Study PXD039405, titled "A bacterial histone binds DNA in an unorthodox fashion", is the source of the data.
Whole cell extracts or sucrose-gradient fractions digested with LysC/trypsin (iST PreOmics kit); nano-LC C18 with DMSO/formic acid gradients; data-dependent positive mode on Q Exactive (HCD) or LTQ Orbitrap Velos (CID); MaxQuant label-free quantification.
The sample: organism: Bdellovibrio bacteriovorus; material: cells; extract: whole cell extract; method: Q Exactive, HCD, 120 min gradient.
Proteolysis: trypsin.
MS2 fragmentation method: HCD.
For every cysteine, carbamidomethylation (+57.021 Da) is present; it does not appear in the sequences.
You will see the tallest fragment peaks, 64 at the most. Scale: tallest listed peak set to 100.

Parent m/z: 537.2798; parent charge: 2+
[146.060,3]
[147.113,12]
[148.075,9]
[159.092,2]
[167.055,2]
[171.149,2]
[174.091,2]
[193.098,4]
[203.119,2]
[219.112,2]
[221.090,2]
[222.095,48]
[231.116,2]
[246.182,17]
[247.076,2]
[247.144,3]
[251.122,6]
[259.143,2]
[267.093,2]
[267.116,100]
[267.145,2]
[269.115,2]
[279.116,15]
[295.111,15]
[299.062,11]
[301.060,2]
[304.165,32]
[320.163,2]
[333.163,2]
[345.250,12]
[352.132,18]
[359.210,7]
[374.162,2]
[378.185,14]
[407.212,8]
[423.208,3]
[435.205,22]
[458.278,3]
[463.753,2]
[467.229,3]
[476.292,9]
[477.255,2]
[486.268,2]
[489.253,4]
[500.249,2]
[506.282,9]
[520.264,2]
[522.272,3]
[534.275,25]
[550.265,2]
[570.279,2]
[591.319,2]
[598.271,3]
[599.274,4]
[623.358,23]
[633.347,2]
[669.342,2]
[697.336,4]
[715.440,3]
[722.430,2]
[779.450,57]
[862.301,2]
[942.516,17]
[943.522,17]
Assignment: MYGVFMVVK
Probability: 99%
Other possibilities: none
Modifications: none
Chemical formula: C51H80N10O11S2
Intensity explained: 69%
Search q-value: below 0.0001
Protein match: FecR protein domain-containing protein (B9G79_06095, A0A1Z3N6U7)
Organism: Bdellovibrio bacteriovorus
Peaks accounted for:
[146.060,3] [none]
[147.113,12] [y1]
[148.075,9] [none]
[159.092,2] [none]
[167.055,2] [none]
[171.149,2] [none]
[174.091,2] [none]
[193.098,4] [int YG-28]
[203.119,2] [none]
[219.112,2] [none]
[221.090,2] [int YG]
[222.095,48] [none]
[231.116,2] [int MV]
[246.182,17] [y2]
[247.076,2] [none]
[247.144,3] [int VF]
[251.122,6] [int FM-28]
[259.143,2] [none]
[267.093,2] [none]
[267.116,100] [a2]
[267.145,2] [none]
[269.115,2] [none]
[279.116,15] [int FM]
[295.111,15] [b2]
[299.062,11] [none]
[301.060,2] [none]
[304.165,32] [int GVF]
[320.163,2] [int YGV]
[333.163,2] [none]
[345.250,12] [y3]
[352.132,18] [b3]
[359.210,7] [none]
[374.162,2] [none]
[378.185,14] [int VFM]
[407.212,8] [none]
[423.208,3] [none]
[435.205,22] [int GVFM]
[458.278,3] [y4-18]
[463.753,2] [none]
[467.229,3] [int YGVF]
[476.292,9] [y4]
[477.255,2] [int VFMV]
[486.268,2] [none]
[489.253,4] [none]
[500.249,2] [none]
[506.282,9] [none]
[520.264,2] [none]
[522.272,3] [none]
[534.275,25] [none]
[550.265,2] [none]
[570.279,2] [a5]
[591.319,2] [none]
[598.271,3] [b5]
[599.274,4] [none]
[623.358,23] [y5]
[633.347,2] [none]
[669.342,2] [none]
[697.336,4] [none]
[715.440,3] [none]
[722.430,2] [y6]
[779.450,57] [y7]
[862.301,2] [none]
[942.516,17] [y8]
[943.522,17] [y8+i]